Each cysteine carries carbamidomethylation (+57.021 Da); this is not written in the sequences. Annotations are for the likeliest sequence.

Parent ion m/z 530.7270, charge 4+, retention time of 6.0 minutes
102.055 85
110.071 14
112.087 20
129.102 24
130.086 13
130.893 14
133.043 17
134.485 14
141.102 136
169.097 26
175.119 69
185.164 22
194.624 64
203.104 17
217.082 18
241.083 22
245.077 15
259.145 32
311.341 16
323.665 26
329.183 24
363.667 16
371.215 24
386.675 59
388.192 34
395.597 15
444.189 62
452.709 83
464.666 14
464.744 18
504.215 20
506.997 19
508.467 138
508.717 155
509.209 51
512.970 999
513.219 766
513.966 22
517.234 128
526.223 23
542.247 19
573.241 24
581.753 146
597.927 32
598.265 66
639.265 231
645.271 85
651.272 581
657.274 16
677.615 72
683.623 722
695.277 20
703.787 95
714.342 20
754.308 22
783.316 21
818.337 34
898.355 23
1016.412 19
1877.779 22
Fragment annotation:
175.119 → y1
194.624 → y3^2
130.086 → y3^3
259.145 → y4^2
323.665 → y5^2
388.192 → y6^2
452.709 → y7^2
517.234 → y8^2
581.753 → y9^2
639.265 → y10^2
703.787 → y11^2
754.308 → y12^2
818.337 → y14^2
597.927 → y15^3
651.272 → y16^3
683.623 → y17^3
512.970 → y17^4
169.097 → b2
714.342 → b7
371.215 → y3-NH3
508.717 → y8-NH3^2
573.241 → y9-NH3^2
695.277 → y11-NH3^2
141.102 → a2
526.223 → p-H2O^4
217.082 → int(ED-CO)
245.077 → int(ED)
542.247 → int(PCRAG)
102.055 → imm. E
112.087 → imm. R-NH3
133.043 → imm. C(cam)
513.219 → y17^4 13C
598.265 → y15^3 13C
Potential peptides:
  APCRAGTEDEEEEEEGRR: near certain, 99%
Modified residues: only the fixed ones; Calculated mass: 2118.8872 Da; Organism: Homo sapiens; Neutral mass: 2118.879 Da; Order not shown by the fragments: A5-G6, G16-R17

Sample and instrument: Organism of origin: Homo sapiens. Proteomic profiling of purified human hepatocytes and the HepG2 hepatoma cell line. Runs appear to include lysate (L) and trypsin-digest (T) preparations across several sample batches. The sample: method: Q Exactive, LC-MS/MS. Digestion protease: trypsin. Peptide fragmentation: HCD.